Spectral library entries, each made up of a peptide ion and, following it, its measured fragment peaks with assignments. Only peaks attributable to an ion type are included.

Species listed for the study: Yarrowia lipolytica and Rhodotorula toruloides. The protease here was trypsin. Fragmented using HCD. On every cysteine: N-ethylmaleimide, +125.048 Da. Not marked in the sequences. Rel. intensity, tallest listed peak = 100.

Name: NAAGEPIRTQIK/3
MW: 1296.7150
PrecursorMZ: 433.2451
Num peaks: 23
129.065 2 AG internal
129.101 12 y1-H2O
130.086 8 y1-NH3
147.112 17 y1
158.092 34 a2
159.076 3 GE-CO internal
186.087 17 b2
187.071 5 GE internal
200.102 2 AAG internal
258.107 3 AGE internal
260.195 4 y2
427.235 5 parent-H2O^3
427.568 5 parent-NH3^3
428.273 93 y7^2
483.789 8 y8-H2O^2
492.795 7 y8^2
521.305 71 y9^2
556.823 100 y10^2
592.343 23 y11^2
596.349 7 PIRTQ internal
709.429 5 PIRTQI internal
855.537 28 y7
1041.607 6 y9
Est. probability: 99%